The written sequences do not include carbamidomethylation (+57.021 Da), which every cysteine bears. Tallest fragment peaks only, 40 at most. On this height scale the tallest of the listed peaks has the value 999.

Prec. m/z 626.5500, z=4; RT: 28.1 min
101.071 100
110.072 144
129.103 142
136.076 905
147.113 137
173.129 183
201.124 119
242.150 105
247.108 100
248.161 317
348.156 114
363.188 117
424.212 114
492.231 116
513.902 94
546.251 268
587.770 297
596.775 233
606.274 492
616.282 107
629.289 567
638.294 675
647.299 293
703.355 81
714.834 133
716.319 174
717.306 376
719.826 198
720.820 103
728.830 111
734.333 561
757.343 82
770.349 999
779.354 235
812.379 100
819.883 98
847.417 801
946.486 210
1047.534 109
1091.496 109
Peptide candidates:
#1 VTDHIHAGMETTYTVLQNEDTK	high, 99%
Modifications: none; Backbone bonds with an ion: 14 of 21; From protein: Ceruloplasmin (CP, P00450); Protein's organism: Homo sapiens; Precursor neutral mass: 2502.171 Da; Order not shown by the fragments: V1-T2, D3-H6, A7-E10
Explained peaks: 101.071 -> immonium Q; 110.072 -> immonium H; 129.103 -> y1-H2O; 136.076 -> immonium Y; 147.113 -> y1; 173.129 -> a2; 201.124 -> b2; 242.150 -> internal-LQ; 248.161 -> y2; 363.188 -> y3; 424.212 -> y7++; 492.231 -> y4; 546.251 -> b10++; 587.770 -> b11-H2O++; 596.775 -> b11++; 606.274 -> y5; 638.294 -> b12-H2O++; 647.299 -> b12++; 703.355 -> b6; 716.319 -> y6-H2O; 717.306 -> y6-NH3; 719.826 -> b13-H2O++; 728.830 -> b13++; 734.333 -> y6; 770.349 -> b14-H2O++; 779.354 -> b14++; 819.883 -> b15-H2O++; 847.417 -> y7; 946.486 -> y8; 1047.534 -> y9; 1091.496 -> b10

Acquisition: The biological material was derived from Homo sapiens. Sample details: material: blood plasma. MS/MS fragmentation: HCD.